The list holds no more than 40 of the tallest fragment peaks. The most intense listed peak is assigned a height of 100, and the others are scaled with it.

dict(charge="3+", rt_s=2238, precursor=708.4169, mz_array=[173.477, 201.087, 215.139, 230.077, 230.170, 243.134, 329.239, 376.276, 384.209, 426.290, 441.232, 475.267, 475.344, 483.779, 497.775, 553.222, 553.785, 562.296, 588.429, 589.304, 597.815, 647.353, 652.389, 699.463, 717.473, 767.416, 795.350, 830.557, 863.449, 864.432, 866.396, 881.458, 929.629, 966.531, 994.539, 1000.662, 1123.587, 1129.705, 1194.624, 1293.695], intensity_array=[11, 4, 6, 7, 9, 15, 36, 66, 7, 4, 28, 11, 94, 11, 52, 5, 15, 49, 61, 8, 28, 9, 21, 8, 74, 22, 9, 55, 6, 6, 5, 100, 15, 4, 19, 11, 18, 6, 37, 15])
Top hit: (+229.16)-VPPEDNIEAVLEIVK(+229.16) (99%)
Formula: C91[13C]8H165N19[15N]2O29
Calculated mass: 2122.2291 Da
Precursor error: -0.1 ppm
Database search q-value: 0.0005
Protein: MI domain-containing protein (CHLRE_12g529950v5, A0A2K3D4R1)
Protein positions: 235-249
Taxon: Chlamydomonas reinhardtii
Residues the ladder does not order: P3-E4
Peak labels: {"201.09": "EA internal", "215.14": "IE-CO internal", "230.08": "DN internal", "230.17": "tag ion", "243.13": "IE internal", "329.24": "b1", "376.28": "y1", "426.29": "b2", "475.34": "y2", "553.22": "PPEDN internal", "588.43": "y3", "652.39": "b4", "699.46": "y4-H2O", "717.47": "y4", "767.42": "b5", "830.56": "y5", "863.45": "b6-H2O", "864.43": "b6-NH3", "881.46": "b6", "929.63": "y6", "994.54": "b7", "1000.66": "y7", "1123.59": "b8", "1129.71": "y8", "1194.62": "b9", "1293.70": "b10"}

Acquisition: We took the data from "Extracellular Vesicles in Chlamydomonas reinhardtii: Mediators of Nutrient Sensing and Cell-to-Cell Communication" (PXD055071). Taxonomy: Chlamydomonas reinhardtii. Recorded for this sample: material: extracellular vesicles from culture medium. Protein cleavage by trypsin. The mass spectrometer used was Orbitrap Fusion, with HCD as the fragmentation method.